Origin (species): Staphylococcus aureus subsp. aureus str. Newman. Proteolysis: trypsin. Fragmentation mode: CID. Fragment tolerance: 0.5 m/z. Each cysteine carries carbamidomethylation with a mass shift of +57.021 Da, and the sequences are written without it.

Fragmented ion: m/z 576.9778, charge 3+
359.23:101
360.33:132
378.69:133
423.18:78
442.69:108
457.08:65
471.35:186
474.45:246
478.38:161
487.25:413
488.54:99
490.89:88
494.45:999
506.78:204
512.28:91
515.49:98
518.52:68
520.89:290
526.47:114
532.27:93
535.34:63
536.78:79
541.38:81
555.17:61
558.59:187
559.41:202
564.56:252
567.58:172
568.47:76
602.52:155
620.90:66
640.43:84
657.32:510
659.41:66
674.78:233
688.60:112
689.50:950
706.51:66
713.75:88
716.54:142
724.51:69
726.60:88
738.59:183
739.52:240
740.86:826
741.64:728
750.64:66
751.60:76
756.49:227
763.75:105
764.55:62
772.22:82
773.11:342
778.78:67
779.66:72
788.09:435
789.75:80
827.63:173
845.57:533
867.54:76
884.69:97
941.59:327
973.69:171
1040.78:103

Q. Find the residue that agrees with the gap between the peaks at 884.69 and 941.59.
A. The gap equals 56.90 and corresponds to glycine (G), which has a residue mass of 57.02.

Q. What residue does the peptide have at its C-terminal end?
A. Lysine, symbol K.

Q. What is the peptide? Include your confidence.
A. ALLNNMVQGVSQGYVK[+8.0142]
Reliability: 99%
Alternatives: none

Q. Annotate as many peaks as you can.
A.
| m/z | ion |
|---|---|
| 423.18 | y8++ |
| 442.69 | b8++ |
| 471.35 | b9++ |
| 474.45 | y4 |
| 487.25 | y9++ |
| 520.89 | b10++ |
| 526.47 | b5 |
| 536.78 | y10++ |
| 564.56 | b11++ |
| 602.52 | y5 or y11++ |
| 640.43 | b6-NH3 |
| 657.32 | b6 or b13++ |
| 659.41 | y12++ |
| 689.50 | y6 |
| 716.54 | y13++ |
| 738.59 | b14++ or b7-H2O |
| 739.52 | b7-NH3 |
| 756.49 | b7 |
| 773.11 | y14++ |
| 788.09 | b15++ |
| 845.57 | y8 |
| 867.54 | b8-NH3 |
| 884.69 | b8 |
| 941.59 | b9 |
| 973.69 | y9 |
| 1040.78 | b10 |

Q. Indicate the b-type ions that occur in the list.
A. b5, b7, b8, b9, b10, b11 and b15.

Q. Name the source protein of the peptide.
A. Large ribosomal subunit protein uL6 (rplF, A6QJ77), residues 70 to 85.

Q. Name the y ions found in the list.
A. y4, y6, y8, y9, y10, y12, y13 and y14.